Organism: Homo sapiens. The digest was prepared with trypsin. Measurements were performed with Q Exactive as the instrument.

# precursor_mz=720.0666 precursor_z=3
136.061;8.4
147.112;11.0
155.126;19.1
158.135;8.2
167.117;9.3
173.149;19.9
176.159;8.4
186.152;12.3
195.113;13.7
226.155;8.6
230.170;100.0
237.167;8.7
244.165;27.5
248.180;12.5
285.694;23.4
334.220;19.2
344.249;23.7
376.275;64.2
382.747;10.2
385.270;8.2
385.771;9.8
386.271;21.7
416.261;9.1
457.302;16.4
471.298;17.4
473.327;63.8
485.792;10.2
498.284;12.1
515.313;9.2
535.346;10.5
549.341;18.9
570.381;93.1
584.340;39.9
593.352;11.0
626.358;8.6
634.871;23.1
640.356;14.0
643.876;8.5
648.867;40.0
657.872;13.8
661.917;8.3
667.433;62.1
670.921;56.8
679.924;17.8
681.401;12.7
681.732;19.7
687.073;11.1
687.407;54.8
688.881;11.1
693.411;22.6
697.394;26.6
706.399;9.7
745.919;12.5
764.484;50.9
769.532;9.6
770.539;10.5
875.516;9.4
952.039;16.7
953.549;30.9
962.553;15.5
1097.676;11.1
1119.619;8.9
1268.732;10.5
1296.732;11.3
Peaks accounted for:
376.28	y1
473.33	y2
237.17	y2^2
570.38	y3
285.69	y3^2
667.43	y4
334.22	y4^2
764.48	y5
382.75	y5^2
1119.62	y8
386.27	b1
515.31	b2
875.52	y6-H2O
498.28	b2-NH3
471.30	b4-H3PO4^2
1296.73	b7-H3PO4
648.87	b7-H3PO4^2
697.39	b8-H3PO4^2
745.92	b9-H3PO4^2
687.41	parent-H3PO4^3
167.12	internal-PP-CO
195.11	internal-PP
230.17	tag ion
Best hit: (tmt)-RES(ph)K(tmt)PEEPPPPK(tmt), 99%
Mods: a TMT 6/10/11-plex tag on the N-terminus, phosphorylation on S3, a TMT 6/10/11-plex tag on K4 and a TMT 6/10/11-plex tag on K12; Theoretical neutral mass: 2157.1804 Da; Mass error: -1.1 ppm; Explained intensity: 54%; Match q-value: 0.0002; From protein: Menin (MEN1, O00255); Species: Homo sapiens; Residues the ladder does not order: S3-K4, P5-E7